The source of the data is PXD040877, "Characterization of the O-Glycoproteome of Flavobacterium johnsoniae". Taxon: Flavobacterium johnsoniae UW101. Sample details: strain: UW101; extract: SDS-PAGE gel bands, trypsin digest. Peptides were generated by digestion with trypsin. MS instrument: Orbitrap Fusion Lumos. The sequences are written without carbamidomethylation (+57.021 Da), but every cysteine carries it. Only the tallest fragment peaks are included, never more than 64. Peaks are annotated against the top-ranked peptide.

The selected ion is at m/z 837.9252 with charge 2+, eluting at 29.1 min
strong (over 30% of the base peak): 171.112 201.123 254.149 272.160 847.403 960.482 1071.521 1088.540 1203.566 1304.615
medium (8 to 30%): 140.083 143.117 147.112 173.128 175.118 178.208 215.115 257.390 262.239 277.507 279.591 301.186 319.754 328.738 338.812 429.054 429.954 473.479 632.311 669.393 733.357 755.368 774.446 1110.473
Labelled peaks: y1 +R 175.12 | y6 632.31 | y7 +T 733.36 | y8 +N 847.40 | y9 +L 960.48 | y10 +Q 1088.54 | y11 +D 1203.57 | y12 +T 1304.62 | b2 +AV 171.11 | b3 +T 272.16 | y10-NH3 1071.52 | b3-H2O 254.15 | a2 143.12 | int. VT-CO 173.13 | int. VT 201.12
Top hit: AVTVTDQLNTNANGTR
How sure: 0.99
Formula: C67H115N23O27
Calculated monoisotopic mass: 1673.8333 Da
Mass error: +1.5 ppm
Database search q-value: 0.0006
Source protein: PKD domain-containing protein (Fjoh_1272, A5FKG3)
Residues: 513-528
Organism: Flavobacterium johnsoniae
Residues whose order the peaks leave open: A1-V2, N11-T15